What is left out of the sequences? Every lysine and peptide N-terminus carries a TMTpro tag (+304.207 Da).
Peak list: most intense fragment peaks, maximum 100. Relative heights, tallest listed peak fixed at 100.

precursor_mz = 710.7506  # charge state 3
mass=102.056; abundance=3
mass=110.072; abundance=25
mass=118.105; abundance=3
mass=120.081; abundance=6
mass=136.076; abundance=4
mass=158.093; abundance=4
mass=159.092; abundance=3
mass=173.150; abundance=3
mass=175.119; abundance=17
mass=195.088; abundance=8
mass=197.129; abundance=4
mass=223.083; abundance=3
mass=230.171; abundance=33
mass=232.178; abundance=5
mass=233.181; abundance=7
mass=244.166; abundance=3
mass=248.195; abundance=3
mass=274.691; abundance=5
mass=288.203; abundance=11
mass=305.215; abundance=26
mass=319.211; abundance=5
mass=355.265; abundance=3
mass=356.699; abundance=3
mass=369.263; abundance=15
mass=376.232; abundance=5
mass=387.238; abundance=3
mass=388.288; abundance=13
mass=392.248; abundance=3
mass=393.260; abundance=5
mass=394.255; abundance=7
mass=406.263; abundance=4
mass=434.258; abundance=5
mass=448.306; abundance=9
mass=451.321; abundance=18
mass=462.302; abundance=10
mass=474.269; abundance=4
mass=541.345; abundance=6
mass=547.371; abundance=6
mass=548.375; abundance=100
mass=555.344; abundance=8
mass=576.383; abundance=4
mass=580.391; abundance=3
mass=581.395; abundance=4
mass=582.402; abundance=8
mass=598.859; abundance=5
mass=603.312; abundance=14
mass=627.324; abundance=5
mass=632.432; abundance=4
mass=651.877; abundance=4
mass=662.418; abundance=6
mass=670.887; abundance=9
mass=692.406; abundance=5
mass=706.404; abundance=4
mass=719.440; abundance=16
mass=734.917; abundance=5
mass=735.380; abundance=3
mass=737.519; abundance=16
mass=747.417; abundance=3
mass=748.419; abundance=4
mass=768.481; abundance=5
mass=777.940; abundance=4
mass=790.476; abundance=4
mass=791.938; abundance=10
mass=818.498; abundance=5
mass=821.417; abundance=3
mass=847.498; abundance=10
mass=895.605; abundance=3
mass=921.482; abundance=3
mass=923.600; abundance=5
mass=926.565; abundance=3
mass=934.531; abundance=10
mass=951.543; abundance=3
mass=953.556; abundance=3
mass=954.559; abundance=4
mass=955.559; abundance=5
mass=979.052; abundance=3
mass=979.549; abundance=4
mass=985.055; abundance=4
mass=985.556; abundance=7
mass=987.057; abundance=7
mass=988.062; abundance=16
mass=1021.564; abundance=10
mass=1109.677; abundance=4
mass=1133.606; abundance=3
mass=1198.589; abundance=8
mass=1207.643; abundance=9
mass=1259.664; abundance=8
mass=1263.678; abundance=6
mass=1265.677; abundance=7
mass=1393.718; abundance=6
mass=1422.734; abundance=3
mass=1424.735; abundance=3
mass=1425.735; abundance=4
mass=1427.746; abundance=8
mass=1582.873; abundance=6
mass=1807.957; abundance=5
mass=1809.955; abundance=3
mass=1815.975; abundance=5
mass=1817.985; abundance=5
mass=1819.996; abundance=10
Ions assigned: 451.321 -> y1+, 548.375 -> y2+, 274.691 -> y2++, 662.418 -> y3+, 719.440 -> y4+, 790.476 -> y5+, 847.498 -> y6+, 934.531 -> y7+, 1021.564 -> y8+, 1207.643 -> y9+, 1393.718 -> y10+, 737.519 -> b1+, 369.263 -> b1++, 923.600 -> b2+, 462.302 -> b2++, 1109.677 -> b3+, 555.344 -> b3++, 598.859 -> b4++, 670.887 -> b6++, 706.404 -> b7++, 734.917 -> b8++, 1582.873 -> b9+, 791.938 -> b9++, 895.605 -> a2+, 159.092 -> W immonium, 305.215 -> tag ion
Best candidate: KWWSSGAGNPK [0.99]
Precursor error: +4.5 ppm
Matched intensity: 42%
Protein: Acyl-CoA dehydrogenase family member 11 (Acad11, Q80XL6)
Position in protein: 535-545
Precursor neutral mass: 2129.230 Da
Residues the ladder does not order: none

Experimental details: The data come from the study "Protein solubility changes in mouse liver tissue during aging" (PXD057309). Derived from Mus musculus. The study examines how protein solubility changes in mouse liver with age, profiling soluble and insoluble (insolubilome) protein fractions. Liver tissue fractions from mice of different ages were TMT 18-plex labelled, pooled and fractionated, so each run holds all conditions. Liver fractions run on short gels, in-gel trypsin digestion, TMT 18-plex labelling, pooled, basic pH reverse-phase offline fractionation, nano C18 acidic LC-MS/MS (90 min) in data-dependent HCD mode. Conditions of this sample: run type: fraction series; material: liver; fraction: 22. The digesting enzyme was trypsin. Run on Orbitrap Exploris 480, fragmented with HCD.